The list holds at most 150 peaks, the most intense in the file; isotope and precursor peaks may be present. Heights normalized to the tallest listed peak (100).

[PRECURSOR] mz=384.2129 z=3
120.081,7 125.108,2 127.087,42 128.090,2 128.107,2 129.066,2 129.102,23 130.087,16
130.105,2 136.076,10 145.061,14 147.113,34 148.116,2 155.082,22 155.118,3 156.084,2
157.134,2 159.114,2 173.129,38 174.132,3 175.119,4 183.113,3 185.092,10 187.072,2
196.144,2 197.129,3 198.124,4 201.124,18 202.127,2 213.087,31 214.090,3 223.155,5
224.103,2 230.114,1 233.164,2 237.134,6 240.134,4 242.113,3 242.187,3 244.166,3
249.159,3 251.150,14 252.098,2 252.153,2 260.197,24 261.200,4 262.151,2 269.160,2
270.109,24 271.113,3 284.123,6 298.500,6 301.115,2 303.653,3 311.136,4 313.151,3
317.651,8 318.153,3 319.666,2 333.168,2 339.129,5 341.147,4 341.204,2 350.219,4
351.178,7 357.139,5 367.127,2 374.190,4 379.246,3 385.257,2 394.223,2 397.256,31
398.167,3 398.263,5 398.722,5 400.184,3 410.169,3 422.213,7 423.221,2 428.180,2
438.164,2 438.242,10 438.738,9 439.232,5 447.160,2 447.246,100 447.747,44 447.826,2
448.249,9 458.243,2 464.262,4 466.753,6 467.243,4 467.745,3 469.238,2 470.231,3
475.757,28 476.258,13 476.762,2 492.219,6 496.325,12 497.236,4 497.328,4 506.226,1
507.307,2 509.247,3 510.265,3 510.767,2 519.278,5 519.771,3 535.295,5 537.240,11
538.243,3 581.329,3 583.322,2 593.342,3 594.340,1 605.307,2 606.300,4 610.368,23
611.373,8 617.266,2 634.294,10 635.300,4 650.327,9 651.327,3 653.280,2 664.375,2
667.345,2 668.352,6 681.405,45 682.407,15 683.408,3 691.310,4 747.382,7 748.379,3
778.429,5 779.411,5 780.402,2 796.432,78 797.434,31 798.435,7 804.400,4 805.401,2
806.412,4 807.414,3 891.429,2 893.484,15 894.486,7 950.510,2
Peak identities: 127.087 (int GP-CO), 128.090 (int GP-CO iso1), 129.102 (y1-H2O), 130.087 (y1-NH3), 130.105 (y1-H2O iso1), 145.061 (int SG), 147.113 (y1), 148.116 (y1 iso1), 155.082 (int GP), 156.084 (int GP iso1), 173.129 (a2), 174.132 (a2 iso1), 183.113 (b2-H2O), 185.092 (int PD-CO), 187.072 (int DA), 201.124 (b2), 202.127 (b2 iso1), 213.087 (int PD), 214.090 (int PD iso1), 223.155 (int HL-CO), 224.103 (int SGP-H2O), 237.134 (int VH), 240.134 (b3-H2O), 242.113 (int SGP), 242.187 (y2-H2O), 251.150 (int HL), 252.153 (int HL iso1), 260.197 (y2), 261.200 (y2 iso1), 270.109 (int GPD), 271.113 (int GPD iso1), 284.123 (int PDA), 298.500 (y8^3+), 301.115 (int DAN), 341.147 (int GPDA), 341.204 (y6^2+), 350.219 (int VHL), 351.178 (int NVH), 357.139 (int SGPD), 379.246 (y3-H2O), 397.256 (y3), 398.167 (int PDAN), 398.263 (y3 iso1), 398.722 (y7^2+), 400.184 (int DANV), 422.213 (int ANVH), 438.242 (y8-H2O^2+), 447.246 (y8^2+), 447.747 (y8^2+ iso1), 448.249 (y8^2+ iso2), 464.262 (int NVHL), 466.753 (y9-H2O^2+), 467.243 (y9-NH3^2+), 467.745 (y9-NH3^2+ iso1), 475.757 (y9^2+), 476.258 (y9^2+ iso1), 476.762 (y9^2+ iso2), 496.325 (y4), 497.236 (int PDANV), 497.328 (y4 iso1), 510.265 (y10-H2O^2+), 510.767 (y10-H2O^2+ iso1), 519.278 (y10^2+), 593.342 (y5-NH3), 610.368 (y5), 611.373 (y5 iso1), 634.294 (int PDANVH), 635.300 (int PDANVH iso1), 664.375 (y6-NH3), 681.405 (y6), 682.407 (y6 iso1), 683.408 (y6 iso2), 778.429 (y7-H2O), 779.411 (y7-NH3), 796.432 (y7), 797.434 (y7 iso1), 798.435 (y7 iso2), 891.429 (b9), 893.484 (y8), 894.486 (y8 iso1), 950.510 (y9)
Best hit: ISGPDANVHLK
P(correct): 99%
PTMs: none; Calculated mass: 1149.6142 Da; Mass error: +2.3 ppm; Matched intensity: 81%; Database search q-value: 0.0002; Observed mass: 1149.617 Da; Order not shown by the fragments: none

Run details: Recorded for this sample: strain: H9c2. Digest: trypsin. The spectra were recorded with HCD fragmentation.